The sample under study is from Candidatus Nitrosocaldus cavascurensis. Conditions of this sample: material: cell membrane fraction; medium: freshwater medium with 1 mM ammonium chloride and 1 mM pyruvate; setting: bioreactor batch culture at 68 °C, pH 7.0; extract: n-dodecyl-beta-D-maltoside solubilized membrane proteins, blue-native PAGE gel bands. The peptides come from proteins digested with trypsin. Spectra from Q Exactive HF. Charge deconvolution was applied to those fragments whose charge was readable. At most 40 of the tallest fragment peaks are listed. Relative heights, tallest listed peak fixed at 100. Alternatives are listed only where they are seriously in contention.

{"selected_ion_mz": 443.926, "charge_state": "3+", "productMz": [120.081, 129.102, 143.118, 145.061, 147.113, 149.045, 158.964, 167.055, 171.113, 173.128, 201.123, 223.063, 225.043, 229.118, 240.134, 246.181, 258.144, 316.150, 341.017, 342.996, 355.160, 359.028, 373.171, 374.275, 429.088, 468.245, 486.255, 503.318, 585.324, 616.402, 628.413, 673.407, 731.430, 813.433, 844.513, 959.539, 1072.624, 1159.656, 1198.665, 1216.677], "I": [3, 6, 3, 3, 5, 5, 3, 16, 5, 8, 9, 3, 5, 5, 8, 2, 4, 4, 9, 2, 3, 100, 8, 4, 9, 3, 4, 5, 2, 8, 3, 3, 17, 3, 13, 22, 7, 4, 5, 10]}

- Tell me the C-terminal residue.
  K (lysine).

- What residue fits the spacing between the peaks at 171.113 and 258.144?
  The gap comes to 87.031. The residue that fits is serine (S), residue mass 87.032.

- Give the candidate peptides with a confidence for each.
    IGSLDIDLEKVK [99%]

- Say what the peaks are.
  y1-H2O 129.102
a2 143.118
y1 147.113
b2 171.113
b3-H2O 240.134
y2 246.181
b3 258.144
internal SLD 316.150
internal GSLD 373.171
y3 374.275
b5-H2O 468.245
b5 486.255
y4 503.318
y5 616.402
y6 731.430
y7 844.513
y8 959.539
y9 1072.624
y10 1159.656
y11-H2O 1198.665
y11 1216.677

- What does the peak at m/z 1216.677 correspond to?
  What appears at m/z 1216.677 is y11, namely the last 11 residues (GSLDIDLEKVK), charge 1+.

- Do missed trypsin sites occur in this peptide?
  Cleavage did not occur after K10; the total is 1.

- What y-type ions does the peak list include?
  y1, y2, y3, y4, y5, y6, y7, y8, y9, y10 and y11.